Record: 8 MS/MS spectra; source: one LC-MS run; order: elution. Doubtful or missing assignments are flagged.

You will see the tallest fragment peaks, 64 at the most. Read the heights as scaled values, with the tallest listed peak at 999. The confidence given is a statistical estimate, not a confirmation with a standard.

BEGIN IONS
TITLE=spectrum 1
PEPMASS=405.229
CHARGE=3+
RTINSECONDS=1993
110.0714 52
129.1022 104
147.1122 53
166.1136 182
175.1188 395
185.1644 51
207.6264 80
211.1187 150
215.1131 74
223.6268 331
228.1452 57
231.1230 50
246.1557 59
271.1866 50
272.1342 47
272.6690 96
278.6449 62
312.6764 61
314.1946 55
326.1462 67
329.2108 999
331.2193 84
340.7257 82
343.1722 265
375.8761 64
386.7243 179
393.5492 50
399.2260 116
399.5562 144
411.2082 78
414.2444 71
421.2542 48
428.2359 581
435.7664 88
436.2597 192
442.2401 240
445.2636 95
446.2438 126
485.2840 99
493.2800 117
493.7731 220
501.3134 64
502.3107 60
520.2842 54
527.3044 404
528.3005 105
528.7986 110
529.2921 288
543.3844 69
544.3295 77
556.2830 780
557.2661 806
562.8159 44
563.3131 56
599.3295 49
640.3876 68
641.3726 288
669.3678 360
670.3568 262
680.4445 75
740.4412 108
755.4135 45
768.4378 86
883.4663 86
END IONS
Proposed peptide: ARDVN(+0.98)IVNRR
Confidence in the match: confident
Lower-ranked matches: none in contention
Matched peaks:
* 175.1188 = y1 +R
* 331.2193 = y2 +R
* 166.1136 = y2²⁺
* 445.2636 = y3 +N
* 544.3295 = y4 +V
* 272.6690 = y4²⁺
* 329.2108 = y5²⁺ +I
* 386.7243 = y6²⁺ +N(+0.98)
* 436.2597 = y7²⁺ +V
* 493.7731 = y8²⁺ +D
* 228.1452 = b2 +AR
* 343.1722 = b3 +D
* 442.2401 = b4 +V
* 557.2661 = b5 +N(+0.98)
* 670.3568 = b6 +I
* 883.4663 = b8 +VN
* 520.2842 = b9²⁺ +R
* 314.1946 = y2-NH3
* 428.2359 = y3-NH3
* 527.3044 = y4-NH3
* 640.3876 = y5-NH3
* 755.4135 = y6-NH3
* 562.8159 = y9-H2O²⁺
* 563.3131 = y9-NH3²⁺
* 211.1187 = b2-NH3
* 326.1462 = b3-NH3
* 414.2444 = a4
* 399.2260 = p-H2O³⁺
* 399.5562 = p-NH3³⁺
* 272.1342 = int(RD)

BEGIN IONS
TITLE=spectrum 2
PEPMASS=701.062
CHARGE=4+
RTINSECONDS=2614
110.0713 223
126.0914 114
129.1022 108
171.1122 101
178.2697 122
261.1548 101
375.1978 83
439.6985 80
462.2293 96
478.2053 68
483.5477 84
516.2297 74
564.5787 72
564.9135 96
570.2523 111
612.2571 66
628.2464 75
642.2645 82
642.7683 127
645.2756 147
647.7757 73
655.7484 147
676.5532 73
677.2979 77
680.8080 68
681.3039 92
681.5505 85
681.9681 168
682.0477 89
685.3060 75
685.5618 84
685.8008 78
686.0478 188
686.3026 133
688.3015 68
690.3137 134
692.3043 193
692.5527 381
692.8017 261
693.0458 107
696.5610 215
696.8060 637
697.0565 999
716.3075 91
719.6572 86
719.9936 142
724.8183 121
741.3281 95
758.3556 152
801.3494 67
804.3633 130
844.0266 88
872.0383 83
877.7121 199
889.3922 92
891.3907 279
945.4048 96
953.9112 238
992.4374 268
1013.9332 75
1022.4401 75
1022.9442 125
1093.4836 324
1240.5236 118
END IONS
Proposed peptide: (+42.01)-KTEDEIHEDTAHLM(+15.99)TTSNNNSNNK
Confidence in the match: fairly confident
Lower-ranked matches: none in contention
Matched peaks:
* 261.1548 = y2 +NK
* 375.1978 = y3 +N
* 462.2293 = y4 +S
* 690.3137 = y6 +NN
* 804.3633 = y7 +N
* 891.3907 = y8 +S
* 992.4374 = y9 +T
* 1093.4836 = y10 +T
* 677.2979 = y12²⁺ +LM(+15.99)
* 889.3922 = y16²⁺
* 953.9112 = y17²⁺ +E
* 1022.4401 = y18²⁺ +H
* 681.9681 = y18³⁺
* 719.6572 = y19³⁺ +I
* 844.0266 = y22³⁺ +EDE
* 877.7121 = y23³⁺ +T
* 171.1122 = b1 +(+42.01)-K
* 516.2297 = b4 +TED
* 645.2756 = b5 +E
* 758.3556 = b6 +I
* 1240.5236 = b10
* 724.8183 = b12²⁺ +AH
* 483.5477 = b12³⁺
* 129.1022 = y1-H2O
* 945.4048 = y17-NH3²⁺
* 1013.9332 = y18-NH3²⁺
* 628.2464 = b5-NH3
* 741.3281 = b6-NH3
* 439.6985 = b7-NH3²⁺
* 612.2571 = b10-NH3²⁺
* 647.7757 = b11-NH3²⁺
* 716.3075 = b12-NH3²⁺
* 696.5610 = p-H2O⁴⁺
* 696.8060 = p-NH3⁴⁺
* 110.0713 = imm. H
* 697.0565 = p-NH3⁴⁺ 13C
* 719.9936 = y19³⁺ 13C
* 1022.9442 = y18²⁺ 13C

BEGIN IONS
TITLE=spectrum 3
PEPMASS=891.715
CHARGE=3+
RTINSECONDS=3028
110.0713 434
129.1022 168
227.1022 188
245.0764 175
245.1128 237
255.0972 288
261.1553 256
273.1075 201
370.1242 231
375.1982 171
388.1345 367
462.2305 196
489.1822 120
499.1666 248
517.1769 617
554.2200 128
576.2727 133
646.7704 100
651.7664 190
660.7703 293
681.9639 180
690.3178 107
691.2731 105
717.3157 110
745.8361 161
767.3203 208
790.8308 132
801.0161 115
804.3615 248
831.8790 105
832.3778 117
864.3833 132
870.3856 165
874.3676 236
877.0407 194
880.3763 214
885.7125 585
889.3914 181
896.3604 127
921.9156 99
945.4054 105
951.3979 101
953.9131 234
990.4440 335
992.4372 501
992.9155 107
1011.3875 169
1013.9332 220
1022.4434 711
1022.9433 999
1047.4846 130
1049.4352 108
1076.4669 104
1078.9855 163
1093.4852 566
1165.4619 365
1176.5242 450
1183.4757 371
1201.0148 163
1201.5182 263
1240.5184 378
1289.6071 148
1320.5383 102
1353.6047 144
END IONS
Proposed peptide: (+42.01)-TEDEIHEDTAHLM(+15.99)TTSNNNSNNK
Confidence in the match: leaning
Lower-ranked matches: none in contention
Matched peaks:
* 261.1553 = y2 +NK
* 375.1982 = y3 +N
* 462.2305 = y4 +S
* 576.2727 = y5 +N
* 690.3178 = y6 +N
* 804.3615 = y7 +N
* 992.4372 = y9 +TS
* 1093.4852 = y10 +T
* 1240.5184 = y11 +M(+15.99)
* 1353.6047 = y12 +L
* 745.8361 = y13²⁺ +H
* 831.8790 = y15²⁺ +TA
* 889.3914 = y16²⁺ +D
* 953.9131 = y17²⁺ +E
* 1022.4434 = y18²⁺ +H
* 1078.9855 = y19²⁺ +I
* 1201.0148 = y21²⁺ +DE
* 801.0161 = y21³⁺
* 273.1075 = b2 +(+42.01)-TE
* 388.1345 = b3 +D
* 517.1769 = b4 +E
* 767.3203 = b6 +IH
* 896.3604 = b7 +E
* 1011.3875 = b8 +D
* 1183.4757 = b10 +TA
* 1320.5383 = b11 +H
* 660.7703 = b11²⁺
* 717.3157 = b12²⁺ +L
* 790.8308 = b13²⁺ +M(+15.99)
* 1049.4352 = b18²⁺
* 129.1022 = y1-H2O
* 874.3676 = y8-NH3
* 1076.4669 = y10-NH3
* 1176.5242 = y11-CH4SO
* 1289.6071 = y12-CH4SO
* 921.9156 = y17-CH4SO²⁺
* 945.4054 = y17-NH3²⁺
* 990.4440 = y18-CH4SO²⁺
* 1013.9332 = y18-NH3²⁺
* 255.0972 = b2-H2O
* 370.1242 = b3-H2O
* 499.1666 = b4-H2O
* 1165.4619 = b10-H2O
* 651.7664 = b11-H2O²⁺
* 245.1128 = a2
* 489.1822 = a4
* 870.3856 = p-CH4SO³⁺
* 885.7125 = p-H2O³⁺
* 245.0764 = int(ED)
* 110.0713 = imm. H
* 832.3778 = y15²⁺ 13C
* 1022.9433 = y18²⁺ 13C
* 1201.5182 = y21²⁺ 13C

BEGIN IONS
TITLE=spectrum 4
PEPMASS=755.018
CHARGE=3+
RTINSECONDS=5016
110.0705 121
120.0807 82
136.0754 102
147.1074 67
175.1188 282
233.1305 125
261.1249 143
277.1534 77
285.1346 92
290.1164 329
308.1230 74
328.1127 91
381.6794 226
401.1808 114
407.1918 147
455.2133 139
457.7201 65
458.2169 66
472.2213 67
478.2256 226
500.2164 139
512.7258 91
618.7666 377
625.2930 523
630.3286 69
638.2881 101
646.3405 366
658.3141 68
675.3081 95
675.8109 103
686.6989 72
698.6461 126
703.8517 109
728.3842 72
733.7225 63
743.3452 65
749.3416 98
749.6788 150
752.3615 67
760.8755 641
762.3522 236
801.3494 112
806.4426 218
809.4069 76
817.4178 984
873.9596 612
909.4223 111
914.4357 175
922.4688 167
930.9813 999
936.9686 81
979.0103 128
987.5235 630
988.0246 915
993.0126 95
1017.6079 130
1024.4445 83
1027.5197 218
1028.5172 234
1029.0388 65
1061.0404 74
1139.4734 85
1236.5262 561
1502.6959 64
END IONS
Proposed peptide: (+42.01)-KNDTHYLLPDDFHFSTDR
Confidence in the match: leaning
Lower-ranked matches: none in contention
Matched peaks:
* 175.1188 = y1 +R
* 478.2256 = y4 +STD
* 625.2930 = y5 +F
* 762.3522 = y6 +H
* 381.6794 = y6²⁺
* 909.4223 = y7 +F
* 455.2133 = y7²⁺
* 1024.4445 = y8 +D
* 512.7258 = y8²⁺
* 1139.4734 = y9 +D
* 1236.5262 = y10 +P
* 618.7666 = y10²⁺
* 675.3081 = y11²⁺ +L
* 638.2881 = b5
* 801.3494 = b6 +Y
* 401.1808 = b6²⁺
* 914.4357 = b7 +L
* 457.7201 = b7²⁺
* 1027.5197 = b8 +L
* 749.3416 = p-NH3³⁺
* 328.1127 = int(PDD)
* 110.0705 = imm. H
* 120.0807 = imm. F
* 136.0754 = imm. Y
* 675.8109 = y11²⁺ 13C
* 749.6788 = p-NH3³⁺ 13C
* 1028.5172 = b8 13C

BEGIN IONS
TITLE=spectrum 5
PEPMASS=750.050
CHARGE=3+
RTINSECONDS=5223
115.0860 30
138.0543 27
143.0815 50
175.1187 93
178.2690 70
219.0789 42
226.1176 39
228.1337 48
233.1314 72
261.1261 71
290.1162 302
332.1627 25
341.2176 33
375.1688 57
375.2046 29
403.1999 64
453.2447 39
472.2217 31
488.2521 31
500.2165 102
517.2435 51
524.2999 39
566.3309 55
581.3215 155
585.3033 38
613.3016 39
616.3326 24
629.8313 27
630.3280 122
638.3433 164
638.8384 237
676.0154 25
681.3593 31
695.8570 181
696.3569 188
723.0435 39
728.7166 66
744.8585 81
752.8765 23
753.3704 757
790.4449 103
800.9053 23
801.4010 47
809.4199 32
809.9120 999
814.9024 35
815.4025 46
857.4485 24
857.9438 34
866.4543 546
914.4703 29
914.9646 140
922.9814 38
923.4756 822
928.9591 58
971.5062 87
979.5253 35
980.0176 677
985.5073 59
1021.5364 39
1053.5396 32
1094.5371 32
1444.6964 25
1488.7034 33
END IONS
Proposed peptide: AAM(+15.99)LNLIN(+0.98)DNNTRPYILER
Confidence in the match: tentative
Lower-ranked matches: AAM(+15.99)LNLINDN(+0.98)NTRPYILER (tentative)
Matched peaks for the first candidate:
* 175.1187 = y1 +R
* 790.4449 = y6
* 524.2999 = y8²⁺ +TR
* 581.3215 = y9²⁺ +N
* 638.3433 = y10²⁺ +N
* 695.8570 = y11²⁺ +D
* 753.3704 = y12²⁺ +N(+0.98)
* 809.9120 = y13²⁺ +I
* 866.4543 = y14²⁺ +L
* 923.4756 = y15²⁺ +N
* 980.0176 = y16²⁺ +L
* 1053.5396 = y17²⁺ +M(+15.99)
* 143.0815 = b2 +AA
* 290.1162 = b3 +M(+15.99)
* 403.1999 = b4 +L
* 517.2435 = b5 +N
* 630.3280 = b6 +L
* 629.8313 = y10-NH3²⁺
* 1488.7034 = y12-NH3
* 744.8585 = y12-NH3²⁺
* 800.9053 = y13-H2O²⁺
* 801.4010 = y13-NH3²⁺
* 857.4485 = y14-H2O²⁺
* 857.9438 = y14-NH3²⁺
* 914.4703 = y15-H2O²⁺
* 914.9646 = y15-NH3²⁺
* 971.5062 = y16-NH3²⁺
* 1021.5364 = y17-CH4SO²⁺
* 226.1176 = b3-CH4SO
* 453.2447 = b5-CH4SO
* 500.2165 = b5-NH3
* 566.3309 = b6-CH4SO
* 613.3016 = b6-NH3
* 115.0860 = a2
* 375.2046 = a4
* 728.7166 = p-CH4SO³⁺
* 219.0789 = int(AM(+15.99))
* 228.1337 = int(LN)
* 233.1314 = int(M(+15.99)L-CO)
* 261.1261 = int(M(+15.99)L)
* 332.1627 = int(AM(+15.99)L)
* 341.2176 = int(LNL)
* 375.1688 = int(M(+15.99)LN)
* 488.2521 = int(M(+15.99)LNL)
* 616.3326 = int(PYILE)
* 696.3569 = y11²⁺ 13C

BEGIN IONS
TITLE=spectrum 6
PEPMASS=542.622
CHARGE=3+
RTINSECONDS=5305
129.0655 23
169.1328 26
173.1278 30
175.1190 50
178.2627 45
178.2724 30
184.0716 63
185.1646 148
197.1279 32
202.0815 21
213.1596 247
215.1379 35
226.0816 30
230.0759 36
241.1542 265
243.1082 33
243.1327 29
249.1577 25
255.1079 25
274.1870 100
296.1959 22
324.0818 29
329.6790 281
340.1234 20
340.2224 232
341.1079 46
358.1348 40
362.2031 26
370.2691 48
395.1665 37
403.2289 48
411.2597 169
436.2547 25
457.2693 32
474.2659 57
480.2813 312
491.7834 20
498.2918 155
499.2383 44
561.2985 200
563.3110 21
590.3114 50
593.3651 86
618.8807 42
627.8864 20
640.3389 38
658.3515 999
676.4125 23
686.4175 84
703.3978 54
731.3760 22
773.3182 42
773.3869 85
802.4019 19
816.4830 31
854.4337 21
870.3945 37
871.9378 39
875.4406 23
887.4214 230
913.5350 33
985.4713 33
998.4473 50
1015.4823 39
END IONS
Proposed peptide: (+26.02)-TLVASIQNDPSAEVR
Confidence in the match: fairly confident
Lower-ranked matches: none in contention
Matched peaks:
* 175.1190 = y1 +R
* 274.1870 = y2 +V
* 403.2289 = y3 +E
* 474.2659 = y4 +A
* 561.2985 = y5 +S
* 658.3515 = y6 +P
* 329.6790 = y6²⁺
* 887.4214 = y8 +ND
* 1015.4823 = y9 +Q
* 241.1542 = b2 +(+26.02)-TL
* 340.2224 = b3 +V
* 411.2597 = b4 +A
* 498.2918 = b5 +S
* 640.3389 = y6-H2O
* 870.3945 = y8-NH3
* 998.4473 = y9-NH3
* 499.2383 = y9-H2O²⁺
* 480.2813 = b5-H2O
* 593.3651 = b6-H2O
* 213.1596 = a2
* 202.0815 = int(ND-CO)
* 230.0759 = int(ND)
* 243.1082 = int(QN)
* 358.1348 = int(QND)

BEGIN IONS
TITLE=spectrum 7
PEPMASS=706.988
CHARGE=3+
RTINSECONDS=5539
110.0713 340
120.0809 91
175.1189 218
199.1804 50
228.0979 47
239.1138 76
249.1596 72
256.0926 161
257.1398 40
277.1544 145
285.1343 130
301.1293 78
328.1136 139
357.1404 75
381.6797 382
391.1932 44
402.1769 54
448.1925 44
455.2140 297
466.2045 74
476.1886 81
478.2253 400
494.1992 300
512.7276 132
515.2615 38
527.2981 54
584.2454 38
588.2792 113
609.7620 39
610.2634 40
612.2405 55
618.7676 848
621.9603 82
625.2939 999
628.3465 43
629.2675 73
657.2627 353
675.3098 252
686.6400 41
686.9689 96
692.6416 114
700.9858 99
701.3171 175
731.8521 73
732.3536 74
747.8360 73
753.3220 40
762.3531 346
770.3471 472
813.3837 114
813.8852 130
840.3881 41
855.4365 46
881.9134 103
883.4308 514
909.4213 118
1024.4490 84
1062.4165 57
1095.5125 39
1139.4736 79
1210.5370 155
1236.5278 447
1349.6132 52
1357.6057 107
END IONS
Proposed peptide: (+26.02)-NDTHYLLPDDFHFSTDR
Confidence in the match: fairly confident
Lower-ranked matches: none in contention
Matched peaks:
* 175.1189 = y1 +R
* 391.1932 = y3 +TD
* 478.2253 = y4 +S
* 625.2939 = y5 +F
* 762.3531 = y6 +H
* 381.6797 = y6²⁺
* 909.4213 = y7 +F
* 455.2140 = y7²⁺
* 1024.4490 = y8 +D
* 512.7276 = y8²⁺
* 1139.4736 = y9 +D
* 1236.5278 = y10 +P
* 618.7676 = y10²⁺
* 1349.6132 = y11 +L
* 675.3098 = y11²⁺
* 731.8521 = y12²⁺ +L
* 813.3837 = y13²⁺ +Y
* 881.9134 = y14²⁺ +H
* 588.2792 = y14³⁺
* 621.9603 = y15³⁺ +T
* 256.0926 = b2 +(+26.02)-ND
* 357.1404 = b3 +T
* 494.1992 = b4 +H
* 657.2627 = b5 +Y
* 770.3471 = b6 +L
* 883.4308 = b7 +L
* 1095.5125 = b9 +PD
* 1210.5370 = b10 +D
* 1357.6057 = b11 +F
* 747.8360 = b12²⁺ +H
* 609.7620 = y10-H2O²⁺
* 476.1886 = b4-H2O
* 753.3220 = b6-NH3
* 228.0979 = a2
* 466.2045 = a4
* 629.2675 = a5
* 855.4365 = a7
* 700.9858 = p-H2O³⁺
* 701.3171 = p-NH3³⁺
* 239.1138 = int(TH)
* 249.1596 = int(YL-CO)
* 257.1398 = int(FH-CO)
* 277.1544 = int(YL)
* 285.1343 = int(FH)
* 301.1293 = int(HY)
* 328.1136 = int(PDD)
* 402.1769 = int(THY)
* 515.2615 = int(THYL)
* 527.2981 = int(HYLL)
* 612.2405 = int(PDDFH)
* 110.0713 = imm. H
* 120.0809 = imm. F
* 610.2634 = y10-H2O²⁺ 13C
* 732.3536 = y12²⁺ 13C
* 813.8852 = y13²⁺ 13C

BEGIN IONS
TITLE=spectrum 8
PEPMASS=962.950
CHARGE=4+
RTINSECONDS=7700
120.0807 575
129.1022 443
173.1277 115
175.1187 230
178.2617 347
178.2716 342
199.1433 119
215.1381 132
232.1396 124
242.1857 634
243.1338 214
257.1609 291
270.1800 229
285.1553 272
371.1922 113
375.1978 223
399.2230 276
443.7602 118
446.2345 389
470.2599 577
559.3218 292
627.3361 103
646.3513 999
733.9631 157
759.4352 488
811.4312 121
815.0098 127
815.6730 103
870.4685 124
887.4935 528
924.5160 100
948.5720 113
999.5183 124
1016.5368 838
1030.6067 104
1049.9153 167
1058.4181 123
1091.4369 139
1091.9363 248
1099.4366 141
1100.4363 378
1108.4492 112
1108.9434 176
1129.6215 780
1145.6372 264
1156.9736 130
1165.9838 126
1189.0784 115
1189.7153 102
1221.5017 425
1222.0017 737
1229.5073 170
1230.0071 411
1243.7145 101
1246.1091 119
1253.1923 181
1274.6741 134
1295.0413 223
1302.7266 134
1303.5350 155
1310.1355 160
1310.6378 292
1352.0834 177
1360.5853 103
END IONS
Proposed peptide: no confident match

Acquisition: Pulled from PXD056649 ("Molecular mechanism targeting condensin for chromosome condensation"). Sample organism: Saccharomyces cerevisiae. Crosslinking mass spectrometry of recombinant budding yeast proteins to map how the shugoshin Sgo1 binds the condensin subunit Ycg1. Full-length Sgo1 with the condensin holo-complex, and an Sgo1 fragment (350-590) with a Ycg1-Brn1 subcomplex, were crosslinked with BS3 or EDC and the crosslinked bands were digested and analysed. Recorded for this sample: material: recombinant Sgo1 (350-590) with Ycg1 (6-932, delta 499-555)-Brn1 (384-529); treatment: BS3 crosslinking; extract: gel band, trypsin digest. Digest: trypsin. The spectra were recorded on Orbitrap Fusion Lumos.